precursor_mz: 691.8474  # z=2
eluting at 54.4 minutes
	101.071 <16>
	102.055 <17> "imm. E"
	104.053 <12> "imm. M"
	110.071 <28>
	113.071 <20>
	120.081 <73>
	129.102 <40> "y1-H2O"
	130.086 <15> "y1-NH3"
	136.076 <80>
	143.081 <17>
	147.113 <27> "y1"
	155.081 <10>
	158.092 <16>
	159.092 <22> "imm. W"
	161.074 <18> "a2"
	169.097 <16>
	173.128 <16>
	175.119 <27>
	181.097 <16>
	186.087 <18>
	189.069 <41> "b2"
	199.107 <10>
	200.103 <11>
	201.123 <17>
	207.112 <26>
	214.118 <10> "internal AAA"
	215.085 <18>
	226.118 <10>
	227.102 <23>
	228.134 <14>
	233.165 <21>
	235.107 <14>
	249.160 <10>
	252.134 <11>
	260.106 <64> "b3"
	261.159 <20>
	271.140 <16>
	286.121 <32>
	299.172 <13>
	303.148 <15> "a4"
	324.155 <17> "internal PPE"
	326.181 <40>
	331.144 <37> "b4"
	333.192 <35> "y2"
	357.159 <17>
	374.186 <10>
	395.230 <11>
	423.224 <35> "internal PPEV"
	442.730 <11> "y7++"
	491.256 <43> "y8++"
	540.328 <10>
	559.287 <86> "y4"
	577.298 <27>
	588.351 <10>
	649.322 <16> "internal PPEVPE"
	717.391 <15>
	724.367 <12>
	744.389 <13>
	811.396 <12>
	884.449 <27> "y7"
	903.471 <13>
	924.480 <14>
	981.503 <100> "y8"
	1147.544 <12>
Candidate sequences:
#1 GMAAAPPEVPEWK [probable]
Elemental formula: C63H95N15O18S; Calculated monoisotopic mass: 1381.6700 Da; Error: +7.4 ppm; Species: Drosophila melanogaster; Stretches of unproven order: G1-M2, P7-V9, P10-E11

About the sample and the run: The sample is from Drosophila melanogaster. The proteins underwent trypsin digestion. The fragmentation method was HCD, and the measurements were made on Q Exactive.